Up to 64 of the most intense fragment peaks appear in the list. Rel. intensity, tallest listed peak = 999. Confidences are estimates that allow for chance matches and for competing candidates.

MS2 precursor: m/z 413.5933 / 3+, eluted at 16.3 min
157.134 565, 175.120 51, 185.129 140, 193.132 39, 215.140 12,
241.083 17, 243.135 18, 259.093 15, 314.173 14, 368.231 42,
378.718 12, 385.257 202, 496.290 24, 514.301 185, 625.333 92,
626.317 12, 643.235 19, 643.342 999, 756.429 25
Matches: not identified
Measured neutral mass: 1237.758 Da
Seems to contain ions of: ALEEPLR/2 at m/z 414.24, with 175.120 y1, 185.129 b2, 314.173 b3, 385.257 y3, 514.301 y4, 643.342 y5, 756.429 y6

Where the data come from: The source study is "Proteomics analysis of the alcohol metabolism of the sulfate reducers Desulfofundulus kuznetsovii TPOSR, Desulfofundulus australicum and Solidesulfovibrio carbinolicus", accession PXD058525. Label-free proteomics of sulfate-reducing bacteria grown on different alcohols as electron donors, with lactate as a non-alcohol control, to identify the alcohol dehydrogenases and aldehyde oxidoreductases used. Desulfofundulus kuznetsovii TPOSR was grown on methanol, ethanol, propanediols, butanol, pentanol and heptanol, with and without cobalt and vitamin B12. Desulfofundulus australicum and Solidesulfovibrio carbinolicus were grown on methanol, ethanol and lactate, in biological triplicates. Experimental condition: material: cells; genotype: wild type; treatment: electron donor: methanol; dose: 20 mM; medium: sulfate basal medium with cobalt and vitamin B12; time: mid-exponential phase. Digestion protease: trypsin. Fragmentation by HCD; spectra measured on Orbitrap Exploris 480.